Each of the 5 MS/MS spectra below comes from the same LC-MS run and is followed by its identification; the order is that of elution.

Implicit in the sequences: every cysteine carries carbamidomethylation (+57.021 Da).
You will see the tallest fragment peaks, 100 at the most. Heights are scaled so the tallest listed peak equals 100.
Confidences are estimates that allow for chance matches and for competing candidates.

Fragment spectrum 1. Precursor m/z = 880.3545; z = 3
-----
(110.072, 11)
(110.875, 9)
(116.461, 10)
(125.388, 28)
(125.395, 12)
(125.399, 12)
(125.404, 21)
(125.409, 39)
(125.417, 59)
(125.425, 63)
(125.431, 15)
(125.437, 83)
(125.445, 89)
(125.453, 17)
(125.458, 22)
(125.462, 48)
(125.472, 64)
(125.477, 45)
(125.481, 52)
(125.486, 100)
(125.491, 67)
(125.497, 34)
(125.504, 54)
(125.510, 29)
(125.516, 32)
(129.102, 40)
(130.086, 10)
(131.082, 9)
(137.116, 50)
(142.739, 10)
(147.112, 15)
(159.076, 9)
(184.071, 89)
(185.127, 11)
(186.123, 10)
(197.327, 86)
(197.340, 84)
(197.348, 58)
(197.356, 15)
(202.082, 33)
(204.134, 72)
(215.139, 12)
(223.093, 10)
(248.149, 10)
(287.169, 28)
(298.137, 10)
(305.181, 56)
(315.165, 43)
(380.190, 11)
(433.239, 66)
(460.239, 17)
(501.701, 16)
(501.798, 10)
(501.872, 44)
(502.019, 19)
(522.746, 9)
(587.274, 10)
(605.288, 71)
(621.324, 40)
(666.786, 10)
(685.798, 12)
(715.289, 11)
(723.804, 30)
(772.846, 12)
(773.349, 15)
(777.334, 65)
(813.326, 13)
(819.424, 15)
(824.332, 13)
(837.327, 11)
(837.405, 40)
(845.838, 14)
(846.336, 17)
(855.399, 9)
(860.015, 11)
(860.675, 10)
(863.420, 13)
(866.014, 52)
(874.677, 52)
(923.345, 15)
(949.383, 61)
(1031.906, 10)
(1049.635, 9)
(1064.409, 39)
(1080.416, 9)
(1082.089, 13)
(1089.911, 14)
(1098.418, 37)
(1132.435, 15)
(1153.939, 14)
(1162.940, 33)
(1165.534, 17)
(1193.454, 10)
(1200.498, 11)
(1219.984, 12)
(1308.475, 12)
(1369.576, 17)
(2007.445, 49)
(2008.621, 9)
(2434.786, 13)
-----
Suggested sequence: (+43.01)-SALEDKERDEDDEDGDGDGDGATGK
Match confidence: 99%
Also possible: n/a
Precursor error: +1.1 ppm | Explained intensity: 34% | Taxon: Homo sapiens | Stretches of unproven order: S1-A2, D5-D11, G15-D16, G17-D18, G19-D20, G21-A22
Ion assignments: 129.102 -> y1-H2O+, 130.086 -> y1-NH3+, 147.112 -> y1+, 184.071 -> b2-H2O+, 186.123 -> y2-H2O+, 202.082 -> b2+, 204.134 -> y2+, 287.169 -> a3+, 305.181 -> y3+, 315.165 -> b3+, 433.239 -> y5+, 587.274 -> y7-H2O+, 605.288 -> y7+, 715.289 -> b12-NH3++, 723.804 -> b12++, 777.334 -> y9+, 813.326 -> y23+++, 837.327 -> b14-NH3++, 845.838 -> b14++, 846.336 -> b14++ 13C, 874.677 -> precursor-NH3+++, 923.345 -> b16-NH3++, 949.383 -> y11+, 1031.906 -> y20-H2O++, 1064.409 -> y12+, 1089.911 -> y21-NH3++, 1098.418 -> y21++, 1153.939 -> y22-H2O++, 1162.940 -> y22++, 1193.454 -> y13+, 1308.475 -> y14+

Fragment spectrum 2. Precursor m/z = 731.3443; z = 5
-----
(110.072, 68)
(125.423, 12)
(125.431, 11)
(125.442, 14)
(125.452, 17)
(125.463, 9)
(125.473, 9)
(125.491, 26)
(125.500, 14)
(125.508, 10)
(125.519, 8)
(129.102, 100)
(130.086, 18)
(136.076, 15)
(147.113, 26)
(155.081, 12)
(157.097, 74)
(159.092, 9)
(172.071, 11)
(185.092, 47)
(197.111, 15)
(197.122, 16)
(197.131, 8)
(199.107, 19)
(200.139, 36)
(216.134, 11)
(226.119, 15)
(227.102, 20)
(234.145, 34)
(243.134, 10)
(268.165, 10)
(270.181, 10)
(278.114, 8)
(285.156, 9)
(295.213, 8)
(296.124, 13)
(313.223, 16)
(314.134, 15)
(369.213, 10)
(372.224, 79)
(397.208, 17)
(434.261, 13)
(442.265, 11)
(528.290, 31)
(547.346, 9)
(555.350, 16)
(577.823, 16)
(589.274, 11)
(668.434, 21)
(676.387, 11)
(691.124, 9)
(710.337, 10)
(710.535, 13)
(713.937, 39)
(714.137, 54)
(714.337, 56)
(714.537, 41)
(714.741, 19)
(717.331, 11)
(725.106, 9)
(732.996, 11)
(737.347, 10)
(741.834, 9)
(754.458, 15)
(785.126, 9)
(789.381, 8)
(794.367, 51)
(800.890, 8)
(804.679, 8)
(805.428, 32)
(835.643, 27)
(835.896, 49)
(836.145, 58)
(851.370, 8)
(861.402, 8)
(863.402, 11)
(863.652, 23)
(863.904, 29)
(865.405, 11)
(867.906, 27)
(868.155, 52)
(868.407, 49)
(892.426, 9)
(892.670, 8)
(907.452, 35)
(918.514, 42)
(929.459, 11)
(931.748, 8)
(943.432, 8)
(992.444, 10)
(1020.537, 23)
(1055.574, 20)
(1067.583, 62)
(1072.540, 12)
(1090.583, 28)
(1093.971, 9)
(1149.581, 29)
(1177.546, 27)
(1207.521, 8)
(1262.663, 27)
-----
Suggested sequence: SPEGEQEDRPGLHAYEKEDSDEVHLEELSLSK
Match confidence: 90%
Also possible: n/a
Precursor error: +1.1 ppm | Explained intensity: 38% | Taxon: Homo sapiens | Stretches of unproven order: G4-E16, D19-E22, S29-L30
Ion assignments: 110.072 -> imm(H), 129.102 -> y1-H2O+, 130.086 -> y1-NH3+, 136.076 -> imm(Y), 147.113 -> y1+, 157.097 -> a2+, 185.092 -> b2+, 216.134 -> y2-H2O+, 234.145 -> y2+, 268.165 -> int. PGL, 296.124 -> b3-H2O+, 314.134 -> b3+, 434.261 -> y4+, 528.290 -> y9++, 547.346 -> y5+, 577.823 -> y10++, 676.387 -> y6+, 713.937 -> y31^5, 714.137 -> y31^5 13C, 714.337 -> y31^5 13C2, 714.537 -> y31^5 13C3, 800.890 -> y14++, 805.428 -> y7+, 865.405 -> y15++, 918.514 -> y8+, 929.459 -> y16++, 1055.574 -> y9+

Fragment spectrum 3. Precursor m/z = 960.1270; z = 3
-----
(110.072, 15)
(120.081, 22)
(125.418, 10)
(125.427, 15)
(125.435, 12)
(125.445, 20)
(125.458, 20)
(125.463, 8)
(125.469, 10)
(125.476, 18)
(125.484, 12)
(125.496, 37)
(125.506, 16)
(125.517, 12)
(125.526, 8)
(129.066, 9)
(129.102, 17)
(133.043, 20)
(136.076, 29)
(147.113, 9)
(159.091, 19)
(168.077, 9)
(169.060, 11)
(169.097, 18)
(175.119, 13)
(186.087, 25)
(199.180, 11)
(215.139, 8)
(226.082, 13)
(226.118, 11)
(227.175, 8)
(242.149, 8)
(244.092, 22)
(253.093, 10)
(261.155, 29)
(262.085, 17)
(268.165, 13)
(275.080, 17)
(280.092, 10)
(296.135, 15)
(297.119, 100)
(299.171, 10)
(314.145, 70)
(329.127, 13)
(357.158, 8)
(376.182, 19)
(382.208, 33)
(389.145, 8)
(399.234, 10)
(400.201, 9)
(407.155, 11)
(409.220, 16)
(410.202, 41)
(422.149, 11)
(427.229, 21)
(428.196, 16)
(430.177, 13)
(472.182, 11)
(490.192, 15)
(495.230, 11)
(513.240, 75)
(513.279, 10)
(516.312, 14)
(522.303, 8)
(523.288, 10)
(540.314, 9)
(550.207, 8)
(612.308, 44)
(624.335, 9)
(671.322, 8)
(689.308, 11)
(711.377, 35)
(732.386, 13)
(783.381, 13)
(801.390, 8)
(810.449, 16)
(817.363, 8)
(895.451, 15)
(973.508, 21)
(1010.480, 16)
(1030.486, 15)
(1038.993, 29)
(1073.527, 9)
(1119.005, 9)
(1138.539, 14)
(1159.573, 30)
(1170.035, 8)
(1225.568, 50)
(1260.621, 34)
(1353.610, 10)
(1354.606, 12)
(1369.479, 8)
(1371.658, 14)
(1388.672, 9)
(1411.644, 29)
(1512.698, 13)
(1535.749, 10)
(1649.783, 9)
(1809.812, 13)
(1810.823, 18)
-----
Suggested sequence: QGQIITCPAVCNFQTGEYVVVHDNK at M+1
Match confidence: 90%
Also possible: n/a
Explained intensity: 64% | Taxon: Homo sapiens | Stretches of unproven order: Q1-G2, P8-V10, G16-E17
Ion assignments: 110.072 -> imm(H), 120.081 -> imm(F), 129.102 -> y1-H2O+, 133.043 -> imm(C(cam)), 136.076 -> imm(Y), 147.113 -> y1+, 168.077 -> b2-H2O+, 169.060 -> b2-NH3+, 169.097 -> int. PA, 186.087 -> b2+, 199.180 -> int. II-CO, 215.139 -> int. IT, 227.175 -> int. II, 242.149 -> int. QI, 253.093 -> int. HD, 261.155 -> y2+, 262.085 -> int. TC, 268.165 -> int. PAV, 275.080 -> int. CN, 296.135 -> b3-H2O+, 297.119 -> b3-NH3+, 299.171 -> int. GQI, 314.145 -> b3+, 329.127 -> int. CPA, 376.182 -> y3+, 399.234 -> a4+, 409.220 -> b4-H2O+, 410.202 -> b4-NH3+, 422.149 -> int. CNF, 427.229 -> b4+, 428.196 -> int. CPAV, 430.177 -> int. TCPA, 495.230 -> y4-H2O+, 513.240 -> y4+, 522.303 -> b5-H2O+, 523.288 -> b5-NH3+, 540.314 -> b5+, 550.207 -> int. CNFQ, 612.308 -> y5+, 624.335 -> b6-NH3+, 689.308 -> int. PAVCNF, 711.377 -> y6+, 783.381 -> b7-H2O+, 801.390 -> b7+, 810.449 -> y7+, 973.508 -> y8+, 1030.486 -> y18-NH3++, 1038.993 -> y18++, 1119.005 -> y19++, 1159.573 -> y10+, 1260.621 -> y11+, 1371.658 -> y12-NH3+, 1388.672 -> y12+, 1535.749 -> y13+, 1649.783 -> y14+, 1809.812 -> y15+, 1810.823 -> y15+ 13C

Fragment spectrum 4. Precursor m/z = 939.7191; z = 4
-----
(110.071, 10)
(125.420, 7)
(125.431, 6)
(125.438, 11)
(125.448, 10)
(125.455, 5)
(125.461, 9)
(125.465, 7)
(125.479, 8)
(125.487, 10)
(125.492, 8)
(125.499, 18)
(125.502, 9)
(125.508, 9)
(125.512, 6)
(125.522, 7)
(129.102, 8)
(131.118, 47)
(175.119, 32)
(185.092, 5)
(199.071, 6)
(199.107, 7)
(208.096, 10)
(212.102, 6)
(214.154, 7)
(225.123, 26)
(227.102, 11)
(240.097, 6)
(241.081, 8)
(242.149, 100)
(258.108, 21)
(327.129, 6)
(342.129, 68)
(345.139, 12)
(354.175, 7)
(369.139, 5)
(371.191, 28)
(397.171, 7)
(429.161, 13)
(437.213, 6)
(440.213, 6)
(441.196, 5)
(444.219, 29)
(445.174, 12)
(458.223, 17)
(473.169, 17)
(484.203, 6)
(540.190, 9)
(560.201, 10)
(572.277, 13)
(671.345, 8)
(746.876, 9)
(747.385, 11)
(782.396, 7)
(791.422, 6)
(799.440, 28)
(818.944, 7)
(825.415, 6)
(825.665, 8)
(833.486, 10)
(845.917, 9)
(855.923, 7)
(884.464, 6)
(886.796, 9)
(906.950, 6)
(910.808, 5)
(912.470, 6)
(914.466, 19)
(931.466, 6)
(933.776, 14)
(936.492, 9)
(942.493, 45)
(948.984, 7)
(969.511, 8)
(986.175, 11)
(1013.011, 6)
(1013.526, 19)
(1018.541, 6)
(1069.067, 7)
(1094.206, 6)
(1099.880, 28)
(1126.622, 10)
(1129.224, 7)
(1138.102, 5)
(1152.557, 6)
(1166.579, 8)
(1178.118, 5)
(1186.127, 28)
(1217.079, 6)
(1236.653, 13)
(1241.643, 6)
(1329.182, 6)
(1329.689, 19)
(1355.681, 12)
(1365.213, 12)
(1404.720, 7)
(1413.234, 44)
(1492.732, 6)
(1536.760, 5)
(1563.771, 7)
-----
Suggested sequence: LQESPEDMPAGQTPHTVILFAHNDLVDKVQPGDR at M+1
Match confidence: 90%
Also possible: n/a
Explained intensity: 64% | Taxon: Homo sapiens | Stretches of unproven order: L1-Q2, P5-D7, P9-A10, G11-Q12, P14-H15, V17-I18, P31-D33
Ion assignments: 110.071 -> imm(H), 175.119 -> y1+, 185.092 -> int. SP, 199.107 -> int. TP, 214.154 -> a2+, 225.123 -> b2-NH3+, 227.102 -> int. PE, 240.097 -> int. QE-H2O, 242.149 -> b2+, 258.108 -> int. QE, 327.129 -> int. QES-H2O, 342.129 -> int. PED, 345.139 -> int. QES, 354.175 -> int. PAGQ, 371.191 -> b3+, 429.161 -> int. SPED, 437.213 -> int. TPHT, 440.213 -> b4-H2O+, 441.196 -> b4-NH3+, 444.219 -> y4+, 458.223 -> b4+, 473.169 -> int. PEDM, 572.277 -> y5+, 671.345 -> y6+, 746.876 -> y13++, 782.396 -> y14++, 799.440 -> y7+, 855.923 -> y15++, 912.470 -> y16++, 914.466 -> y8+, 942.493 -> y26+++, 986.175 -> y27+++, 1013.526 -> y9+, 1018.541 -> y18++, 1069.067 -> y19++, 1099.880 -> y30+++, 1126.622 -> y10+, 1186.127 -> y21++, 1236.653 -> y22++, 1241.643 -> y11+, 1329.182 -> y24++, 1329.689 -> y24++ 13C, 1355.681 -> y12+, 1404.720 -> y26-NH3++, 1413.234 -> y26++, 1492.732 -> y13+, 1563.771 -> y14+

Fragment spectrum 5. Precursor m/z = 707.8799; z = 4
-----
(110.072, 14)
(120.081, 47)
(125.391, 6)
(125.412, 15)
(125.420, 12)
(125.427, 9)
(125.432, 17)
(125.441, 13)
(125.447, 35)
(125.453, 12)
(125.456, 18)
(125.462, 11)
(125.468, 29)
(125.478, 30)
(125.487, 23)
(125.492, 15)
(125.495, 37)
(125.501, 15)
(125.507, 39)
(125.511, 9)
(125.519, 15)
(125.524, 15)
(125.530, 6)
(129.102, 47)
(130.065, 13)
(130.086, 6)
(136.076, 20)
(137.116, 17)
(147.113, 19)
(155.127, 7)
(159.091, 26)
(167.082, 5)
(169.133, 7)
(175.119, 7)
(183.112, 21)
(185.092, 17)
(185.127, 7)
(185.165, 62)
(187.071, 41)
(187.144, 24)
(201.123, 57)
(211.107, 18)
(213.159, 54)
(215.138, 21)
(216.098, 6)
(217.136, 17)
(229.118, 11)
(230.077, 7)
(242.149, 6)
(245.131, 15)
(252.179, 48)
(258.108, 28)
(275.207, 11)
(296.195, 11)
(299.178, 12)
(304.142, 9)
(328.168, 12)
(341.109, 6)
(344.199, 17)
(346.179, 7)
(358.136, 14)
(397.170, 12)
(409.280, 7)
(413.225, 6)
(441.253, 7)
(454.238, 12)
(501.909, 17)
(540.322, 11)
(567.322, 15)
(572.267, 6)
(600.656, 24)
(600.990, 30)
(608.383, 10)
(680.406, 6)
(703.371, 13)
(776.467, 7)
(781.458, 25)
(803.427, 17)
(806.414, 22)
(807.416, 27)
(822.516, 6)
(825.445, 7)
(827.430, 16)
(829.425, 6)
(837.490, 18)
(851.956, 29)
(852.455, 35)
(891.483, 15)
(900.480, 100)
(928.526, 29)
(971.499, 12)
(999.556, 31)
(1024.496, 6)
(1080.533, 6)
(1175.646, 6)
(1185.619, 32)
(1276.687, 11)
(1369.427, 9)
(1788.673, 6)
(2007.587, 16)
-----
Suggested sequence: VLMLTLQNDPPSLETGVQDKEMLKK at M+1
Match confidence: 90%
Also possible: n/a
Explained intensity: 31% | Taxon: Homo sapiens | Stretches of unproven order: V1-L2, L4-D9, S12-L13, G16-D19, K20-L23
Ion assignments: 129.102 -> y1-H2O+, 130.086 -> y1-NH3+, 147.113 -> y1+, 185.165 -> a2+, 213.159 -> b2+, 275.207 -> y2+, 328.168 -> int. MLT-H2O, 344.199 -> b3+, 346.179 -> int. MLT, 358.136 -> int. QND, 397.170 -> int. DPPS, 540.322 -> b5-H2O+, 600.656 -> y16+++, 600.990 -> y16+++ 13C, 703.371 -> y12++, 776.467 -> y6+, 781.458 -> b7-H2O+, 803.427 -> y14++, 851.956 -> y15++, 852.455 -> y15++ 13C, 900.480 -> y16++, 1175.646 -> y10+, 1276.687 -> y11+

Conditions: The biological source of the sample is Homo sapiens. Sample details: material: Burkitt lymphoma cells; extract: whole proteome; method: Q Exactive LC-MS/MS. Digest: trypsin. Fragmented by HCD.